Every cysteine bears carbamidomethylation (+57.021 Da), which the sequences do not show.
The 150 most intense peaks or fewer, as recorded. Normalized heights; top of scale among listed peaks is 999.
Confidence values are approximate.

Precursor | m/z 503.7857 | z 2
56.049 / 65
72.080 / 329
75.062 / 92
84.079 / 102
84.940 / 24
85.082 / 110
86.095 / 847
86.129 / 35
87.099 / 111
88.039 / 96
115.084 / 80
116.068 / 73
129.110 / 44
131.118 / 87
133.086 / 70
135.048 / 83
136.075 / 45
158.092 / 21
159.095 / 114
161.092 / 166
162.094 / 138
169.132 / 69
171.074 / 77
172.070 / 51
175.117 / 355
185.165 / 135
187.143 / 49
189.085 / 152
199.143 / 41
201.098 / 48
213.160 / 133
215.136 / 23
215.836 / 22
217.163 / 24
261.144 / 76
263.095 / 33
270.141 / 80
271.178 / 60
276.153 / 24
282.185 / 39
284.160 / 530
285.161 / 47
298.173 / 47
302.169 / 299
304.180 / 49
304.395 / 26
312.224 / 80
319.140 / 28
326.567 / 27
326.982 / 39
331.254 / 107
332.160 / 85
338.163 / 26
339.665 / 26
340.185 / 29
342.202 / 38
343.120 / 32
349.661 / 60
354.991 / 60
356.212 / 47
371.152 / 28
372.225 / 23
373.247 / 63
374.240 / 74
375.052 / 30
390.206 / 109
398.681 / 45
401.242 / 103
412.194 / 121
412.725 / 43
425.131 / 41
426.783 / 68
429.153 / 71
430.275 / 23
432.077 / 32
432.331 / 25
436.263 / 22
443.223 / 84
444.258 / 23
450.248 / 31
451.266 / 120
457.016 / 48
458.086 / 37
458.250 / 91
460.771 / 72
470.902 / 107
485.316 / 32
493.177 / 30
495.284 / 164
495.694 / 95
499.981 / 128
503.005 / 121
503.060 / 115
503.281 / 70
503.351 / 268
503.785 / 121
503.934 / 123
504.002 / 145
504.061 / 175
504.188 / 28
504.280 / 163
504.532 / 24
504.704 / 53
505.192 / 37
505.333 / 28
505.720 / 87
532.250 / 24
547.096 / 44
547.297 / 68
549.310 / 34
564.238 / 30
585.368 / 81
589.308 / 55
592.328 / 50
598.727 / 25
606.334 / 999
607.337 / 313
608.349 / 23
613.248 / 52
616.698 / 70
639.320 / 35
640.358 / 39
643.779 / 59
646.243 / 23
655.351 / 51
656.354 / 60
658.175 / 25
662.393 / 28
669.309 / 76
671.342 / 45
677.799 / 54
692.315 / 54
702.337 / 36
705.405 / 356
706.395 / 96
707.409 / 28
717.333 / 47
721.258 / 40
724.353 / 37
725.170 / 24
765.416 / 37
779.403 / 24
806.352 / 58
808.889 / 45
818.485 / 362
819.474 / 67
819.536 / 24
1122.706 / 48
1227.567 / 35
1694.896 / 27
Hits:
  STLVGNFLR 98%
Modifications: none; Molecular formula: C45H75N13O13; Calculated monoisotopic mass: 1005.5607 Da; Bonds covered: 5 of 8; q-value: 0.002; Taxon: Haloferax mediterranei; Neutral mass: 1005.557 Da; Cleavage: one end was not made by the enzyme; Order not shown by the fragments: S1-T2, N6-L8
Peak identities:
immonium V	72.08
immonium L/I	86.10
immonium L/I isotope	87.10
y1-NH3+	158.09
a2+	161.09
b2-H2O+	171.07
GN internal	172.07
y1+	175.12
LV-CO internal	185.17
TL-CO internal	187.14
b2+	189.09
LV internal	213.16
TL internal	215.14
y2-NH3+	271.18
b3-H2O+	284.16
b3-H2O+ isotope	285.16
b3+	302.17
GNF internal	319.14
b4+	401.24
y8-H2O++	451.27
b5+	458.25
precursor-NH3++	495.28
precursor++	503.79
y4+	549.31
y5-NH3+	589.31
y5+	606.33
y5+ isotope	607.34
b7-NH3+	702.34
y6+	705.41
y7+	818.49

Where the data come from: Sample source (organism): Haloferax mediterranei ATCC 33500. The study characterises the membrane proteome of the haloarchaeon Haloferax mediterranei grown anaerobically with nitrate (denitrifying conditions). Membranes were solubilised with Triton X-100 into micelles, which were enriched for denitrification enzymes by two anion-exchange chromatography steps, and the crude extract and eluates were analysed by LC-MS/MS. Recorded for this sample: strain: R-4 (ATCC 33500); material: membrane fraction (detergent micelles); genotype: wild type; treatment: anaerobic with 50 mM nitrate (denitrifying); time: 6 days anaerobic incubation; medium: 20% salt water with 0.5% yeast extract; extract: Triton X-100 solubilised membrane proteins; method: reversed-phase peptide LC, positive ESI QTOF, Auto MS/MS. Digestion protease: trypsin. Fragmented using CID.